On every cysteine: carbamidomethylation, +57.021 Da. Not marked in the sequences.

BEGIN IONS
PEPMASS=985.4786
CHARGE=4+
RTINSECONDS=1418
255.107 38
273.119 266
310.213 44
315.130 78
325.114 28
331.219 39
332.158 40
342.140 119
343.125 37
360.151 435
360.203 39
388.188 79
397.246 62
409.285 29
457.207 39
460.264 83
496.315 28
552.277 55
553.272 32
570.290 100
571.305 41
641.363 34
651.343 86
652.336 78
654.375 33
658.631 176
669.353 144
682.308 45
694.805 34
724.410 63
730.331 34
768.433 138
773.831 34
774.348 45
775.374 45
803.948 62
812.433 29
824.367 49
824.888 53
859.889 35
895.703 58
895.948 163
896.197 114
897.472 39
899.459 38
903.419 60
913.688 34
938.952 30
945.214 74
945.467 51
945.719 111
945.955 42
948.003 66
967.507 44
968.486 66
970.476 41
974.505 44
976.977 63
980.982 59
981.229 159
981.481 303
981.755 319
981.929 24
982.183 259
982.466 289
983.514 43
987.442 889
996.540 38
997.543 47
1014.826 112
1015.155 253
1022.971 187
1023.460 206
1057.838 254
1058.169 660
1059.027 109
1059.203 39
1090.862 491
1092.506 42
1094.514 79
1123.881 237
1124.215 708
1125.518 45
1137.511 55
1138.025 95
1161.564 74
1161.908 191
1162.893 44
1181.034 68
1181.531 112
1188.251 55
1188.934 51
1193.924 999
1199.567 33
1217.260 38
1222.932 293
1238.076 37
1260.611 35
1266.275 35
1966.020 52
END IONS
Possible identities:
- SGQSPIVVEVPRESLSSAAAPASATSAAPSEGGDEADERR (0.99)
Modified residues: none; Calculated monoisotopic mass: 3937.8890 Da; Intensity explained: 73%; Bond coverage: 20 of 39; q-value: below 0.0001; Taxon: Myxococcus xanthus; Observed mass: 3937.885 Da
Fragment assignments: 331.219 = y2; 460.264 = y3; 775.374 = y6; 388.188 = y6²⁺; 694.805 = y13²⁺; 730.331 = y14²⁺; 773.831 = y15²⁺; 824.367 = y16²⁺; 859.889 = y17²⁺; 987.442 = y20²⁺; 658.631 = y20³⁺; 1022.971 = y21²⁺; 682.308 = y21³⁺; 1137.511 = y24²⁺; 1181.034 = y25²⁺; 1014.826 = y31³⁺; 1057.838 = y32³⁺; 1090.862 = y33³⁺; 1123.881 = y34³⁺; 1161.564 = y35³⁺; 1193.924 = y36³⁺; 1222.932 = y37³⁺; 273.119 = b3; 360.151 = b4; 457.207 = b5; 570.290 = b6; 669.353 = b7; 768.433 = b8; 897.472 = b9; 996.540 = b10; 948.003 = b19²⁺; 1966.020 = b20; 983.514 = b20²⁺; 255.107 = b3-H2O; 342.140 = b4-H2O; 343.125 = b4-NH3; 552.277 = b6-H2O; 553.272 = b6-NH3; 651.343 = b7-H2O; 652.336 = b7-NH3; 974.505 = b20-H2O²⁺; 1059.027 = b22-NH3²⁺; 332.158 = a4; 641.363 = a7; 980.982 = p-H2O⁴⁺; 981.229 = p-NH3⁴⁺; 310.213 = int(PIV); 397.246 = int(SPIV); 409.285 = int(PIVV); 981.481 = p-NH3⁴⁺ iso1; 1015.155 = y31³⁺ iso1; 1058.169 = y32³⁺ iso1; 1124.215 = y34³⁺ iso1; 1161.908 = y35³⁺ iso1; 1181.531 = y25²⁺ iso1

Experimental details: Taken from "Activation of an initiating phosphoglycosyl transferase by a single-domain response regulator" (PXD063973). Source species: Myxococcus xanthus DK 1622. The sample: strain: DK1622 background; material: cells. The proteins were cleaved with trypsin. Fragmentation was carried out by HCD, with Orbitrap Exploris 480 as the instrument.